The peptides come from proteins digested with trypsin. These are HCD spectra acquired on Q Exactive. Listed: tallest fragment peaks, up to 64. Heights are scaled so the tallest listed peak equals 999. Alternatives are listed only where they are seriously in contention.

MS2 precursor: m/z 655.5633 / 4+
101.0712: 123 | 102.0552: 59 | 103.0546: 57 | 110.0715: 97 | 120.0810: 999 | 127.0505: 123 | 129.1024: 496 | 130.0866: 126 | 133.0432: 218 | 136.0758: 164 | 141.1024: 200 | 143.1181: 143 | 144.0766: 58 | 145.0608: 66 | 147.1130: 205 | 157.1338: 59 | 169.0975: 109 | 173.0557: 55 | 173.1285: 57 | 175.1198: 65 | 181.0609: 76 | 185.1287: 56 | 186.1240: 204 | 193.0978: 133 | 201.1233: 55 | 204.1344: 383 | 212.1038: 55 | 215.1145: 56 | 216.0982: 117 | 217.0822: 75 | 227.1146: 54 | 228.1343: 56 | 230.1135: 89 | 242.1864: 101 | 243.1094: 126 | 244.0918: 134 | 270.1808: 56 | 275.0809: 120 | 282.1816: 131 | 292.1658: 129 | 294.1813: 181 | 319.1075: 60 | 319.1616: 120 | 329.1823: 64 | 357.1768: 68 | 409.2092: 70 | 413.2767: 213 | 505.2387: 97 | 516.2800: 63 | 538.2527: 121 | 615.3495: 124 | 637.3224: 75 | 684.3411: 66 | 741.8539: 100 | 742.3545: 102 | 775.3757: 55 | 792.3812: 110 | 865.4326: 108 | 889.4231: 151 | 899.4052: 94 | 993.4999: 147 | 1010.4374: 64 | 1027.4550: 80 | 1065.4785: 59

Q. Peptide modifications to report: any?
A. Yes, record carbamidomethylation on the N-terminus and carbamidomethylation on C6.

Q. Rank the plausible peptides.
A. [+57.0215]-KTQTVC[+57.0215]NFTDGALVQHQEWDGK, 85%

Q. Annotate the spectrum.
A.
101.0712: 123 immonium Q | 102.0552: 59 immonium E | 103.0546: 57 unknown | 110.0715: 97 immonium H | 120.0810: 999 immonium F | 127.0505: 123 unknown | 129.1024: 496 y1-H2O+ | 130.0866: 126 y1-NH3+ | 133.0432: 218 immonium C(cam) | 136.0758: 164 unknown | 141.1024: 200 unknown | 143.1181: 143 unknown | 144.0766: 58 unknown | 145.0608: 66 unknown | 147.1130: 205 y1+ | 157.1338: 59 unknown | 169.0975: 109 unknown | 173.0557: 55 unknown | 173.1285: 57 unknown | 175.1198: 65 unknown | 181.0609: 76 unknown | 185.1287: 56 unknown | 186.1240: 204 b1+ | 193.0978: 133 unknown | 201.1233: 55 unknown | 204.1344: 383 y2+ | 212.1038: 55 unknown | 215.1145: 56 unknown | 216.0982: 117 unknown | 217.0822: 75 unknown | 227.1146: 54 unknown | 228.1343: 56 unknown | 230.1135: 89 unknown | 242.1864: 101 unknown | 243.1094: 126 unknown | 244.0918: 134 int DGA | 270.1808: 56 unknown | 275.0809: 120 unknown | 282.1816: 131 unknown | 292.1658: 129 unknown | 294.1813: 181 unknown | 319.1075: 60 unknown | 319.1616: 120 y3+ | 329.1823: 64 int QTV | 357.1768: 68 int DGAL | 409.2092: 70 unknown | 413.2767: 213 unknown | 505.2387: 97 y4+ | 516.2800: 63 b4+ | 538.2527: 121 unknown | 615.3495: 124 b5+ | 637.3224: 75 unknown | 684.3411: 66 y12++ | 741.8539: 100 y13++ | 742.3545: 102 y13++ 13C | 775.3757: 55 b6+ | 792.3812: 110 y14++ | 865.4326: 108 unknown | 889.4231: 151 b7+ | 899.4052: 94 y7+ | 993.4999: 147 unknown | 1010.4374: 64 y8-NH3+ | 1027.4550: 80 y8+ | 1065.4785: 59 unknown

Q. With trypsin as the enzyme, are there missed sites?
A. Yes, 1: after K1.

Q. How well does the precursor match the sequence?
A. The error is +2.2 ppm relative to the theoretical m/z of 655.5619.